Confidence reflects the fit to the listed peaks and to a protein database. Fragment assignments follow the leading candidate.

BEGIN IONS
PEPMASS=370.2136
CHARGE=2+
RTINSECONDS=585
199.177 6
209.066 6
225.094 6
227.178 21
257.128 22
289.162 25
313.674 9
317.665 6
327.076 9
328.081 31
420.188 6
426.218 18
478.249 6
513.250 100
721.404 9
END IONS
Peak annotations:
199.177 → a2
227.178 → b2
257.128 → y5²⁺
289.162 → y3
313.674 → y6²⁺
426.218 → y4
513.250 → y5
Potential peptides:
1. LLSHGGR | 99%
Modifications: none
Formula: C31H54N12O9
Theoretical neutral mass: 738.4137 Da
Cleavages seen: 4 of 6

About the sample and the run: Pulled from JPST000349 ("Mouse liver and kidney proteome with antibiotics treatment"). organism=Mus musculus. Sample details: material: liver. Protease used: trypsin. Instrument: TripleTOF 5600.